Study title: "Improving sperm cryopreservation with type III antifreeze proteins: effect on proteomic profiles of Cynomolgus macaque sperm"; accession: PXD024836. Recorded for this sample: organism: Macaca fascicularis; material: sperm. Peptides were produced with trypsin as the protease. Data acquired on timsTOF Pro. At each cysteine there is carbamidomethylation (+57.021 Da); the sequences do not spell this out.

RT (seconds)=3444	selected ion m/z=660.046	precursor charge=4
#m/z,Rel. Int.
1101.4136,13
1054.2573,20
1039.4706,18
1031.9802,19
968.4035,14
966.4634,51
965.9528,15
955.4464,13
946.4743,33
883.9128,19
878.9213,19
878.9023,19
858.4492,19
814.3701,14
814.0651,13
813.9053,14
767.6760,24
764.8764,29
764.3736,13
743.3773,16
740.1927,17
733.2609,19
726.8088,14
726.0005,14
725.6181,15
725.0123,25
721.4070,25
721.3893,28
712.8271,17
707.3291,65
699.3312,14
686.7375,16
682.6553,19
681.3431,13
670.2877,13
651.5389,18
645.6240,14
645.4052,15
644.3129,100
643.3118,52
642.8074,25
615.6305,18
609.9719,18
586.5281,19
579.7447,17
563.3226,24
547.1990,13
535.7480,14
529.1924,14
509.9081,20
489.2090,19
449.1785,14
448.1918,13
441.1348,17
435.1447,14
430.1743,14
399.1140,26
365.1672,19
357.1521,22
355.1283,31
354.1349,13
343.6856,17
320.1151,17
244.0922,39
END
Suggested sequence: GFDQQMSSMVIEHMASHGTQFLR
Probability: 90%
Intensity explained: 23%
Backbone bonds with an ion: 8 of 22
Observed mass: 2636.155 Da
Peak identities: b3 = 320.1151, y4 = 563.3226, y11++ = 642.8074, y17+++ = 644.3129, y12++ = 707.3291, y6 = 721.3893, y7 = 858.4492, y15++ = 878.9213, y17++ = 965.9528